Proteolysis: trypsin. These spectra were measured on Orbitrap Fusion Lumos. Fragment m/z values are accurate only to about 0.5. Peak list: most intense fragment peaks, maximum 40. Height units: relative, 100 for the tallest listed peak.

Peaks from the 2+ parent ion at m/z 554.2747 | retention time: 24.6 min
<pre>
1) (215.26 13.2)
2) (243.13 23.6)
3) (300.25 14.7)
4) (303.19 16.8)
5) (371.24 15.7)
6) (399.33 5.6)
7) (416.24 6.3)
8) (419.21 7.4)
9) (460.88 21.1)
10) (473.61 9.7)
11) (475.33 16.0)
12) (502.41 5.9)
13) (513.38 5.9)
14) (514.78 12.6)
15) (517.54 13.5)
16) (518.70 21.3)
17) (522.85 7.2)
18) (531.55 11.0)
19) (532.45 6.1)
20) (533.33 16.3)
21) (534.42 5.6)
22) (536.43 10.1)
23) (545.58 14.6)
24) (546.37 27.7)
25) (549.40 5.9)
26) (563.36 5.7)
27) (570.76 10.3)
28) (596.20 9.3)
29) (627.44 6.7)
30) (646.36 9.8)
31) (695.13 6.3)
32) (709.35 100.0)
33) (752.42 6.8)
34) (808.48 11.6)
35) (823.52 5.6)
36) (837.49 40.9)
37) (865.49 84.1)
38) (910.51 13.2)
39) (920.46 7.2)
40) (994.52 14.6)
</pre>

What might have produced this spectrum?
* LEGVYAGDQR - 0.99

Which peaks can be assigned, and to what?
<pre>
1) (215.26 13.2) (a2)
2) (243.13 23.6) (b2)
3) (300.25 14.7) (b3)
4) (303.19 16.8) (y2)
5) (371.24 15.7) (a4)
6) (399.33 5.6) (b4)
7) (416.24 6.3) (none)
8) (419.21 7.4) (none)
9) (460.88 21.1) (none)
10) (473.61 9.7) (none)
11) (475.33 16.0) (y4)
12) (502.41 5.9) (none)
13) (513.38 5.9) (none)
14) (514.78 12.6) (none)
15) (517.54 13.5) (none)
16) (518.70 21.3) (none)
17) (522.85 7.2) (none)
18) (531.55 11.0) (none)
19) (532.45 6.1) (none)
20) (533.33 16.3) (none)
21) (534.42 5.6) (none)
22) (536.43 10.1) (none)
23) (545.58 14.6) (precursor-H2O++)
24) (546.37 27.7) (y5)
25) (549.40 5.9) (none)
26) (563.36 5.7) (none)
27) (570.76 10.3) (none)
28) (596.20 9.3) (none)
29) (627.44 6.7) (none)
30) (646.36 9.8) (none)
31) (695.13 6.3) (none)
32) (709.35 100.0) (y6)
33) (752.42 6.8) (none)
34) (808.48 11.6) (y7)
35) (823.52 5.6) (none)
36) (837.49 40.9) (none)
37) (865.49 84.1) (y8)
38) (910.51 13.2) (none)
39) (920.46 7.2) (none)
40) (994.52 14.6) (y9)
</pre>